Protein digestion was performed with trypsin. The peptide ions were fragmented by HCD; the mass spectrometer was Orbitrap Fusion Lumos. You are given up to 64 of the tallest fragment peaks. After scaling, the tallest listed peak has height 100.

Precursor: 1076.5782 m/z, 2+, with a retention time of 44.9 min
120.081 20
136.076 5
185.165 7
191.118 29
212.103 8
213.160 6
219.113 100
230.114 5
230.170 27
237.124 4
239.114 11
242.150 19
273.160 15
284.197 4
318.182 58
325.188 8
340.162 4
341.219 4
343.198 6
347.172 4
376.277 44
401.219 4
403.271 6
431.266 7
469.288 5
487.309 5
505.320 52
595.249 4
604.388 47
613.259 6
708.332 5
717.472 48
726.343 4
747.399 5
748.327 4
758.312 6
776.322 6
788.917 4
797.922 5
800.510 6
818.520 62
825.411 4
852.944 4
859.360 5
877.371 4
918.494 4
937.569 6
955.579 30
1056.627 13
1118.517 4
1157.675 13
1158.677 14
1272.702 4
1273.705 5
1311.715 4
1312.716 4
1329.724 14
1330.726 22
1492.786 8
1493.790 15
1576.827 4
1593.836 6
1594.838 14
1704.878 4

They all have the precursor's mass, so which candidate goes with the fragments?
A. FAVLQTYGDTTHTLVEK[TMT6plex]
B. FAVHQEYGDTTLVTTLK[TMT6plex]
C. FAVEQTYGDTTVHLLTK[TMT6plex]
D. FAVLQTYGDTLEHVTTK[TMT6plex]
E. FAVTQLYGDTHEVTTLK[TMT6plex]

Answer: A (FAVLQTYGDTTHTLVEK[TMT6plex]).

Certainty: 0.99
Ions assigned: b2 at 219.11, y5 at 818.52, b3 at 318.18, y2 at 505.32, y4 at 717.47, y3 at 604.39, y1 at 376.28, y6 at 955.58, a2 at 191.12, intact tag at 230.17, y10 13C at 1330.73, Imm-F at 120.08, internal-LQ at 242.15, y8 13C at 1158.68, y10 at 1329.72, y8 at 1157.68, y7 at 1056.63, internal-TH at 239.11, internal-LQT-H2O at 325.19, internal-QT-H2O at 212.10, y11 at 1492.79, internal-VL-CO at 185.17, b4 at 431.27, internal-LQT at 343.20, y6-H2O at 937.57, internal-VL at 213.16, y5-H2O at 800.51, y12 at 1593.84, a4 at 403.27, internal-QT at 230.11, y9 13C at 1273.71, Imm-Y at 136.08, y2-H2O at 487.31, y13-NH3 at 1704.88, internal-VLQ at 341.22, y9 at 1272.70, internal-TTH at 340.16, y13-NH3 2+ at 852.94, y10-H2O 13C at 1312.72, y10-H2O at 1311.72, internal-AVL at 284.20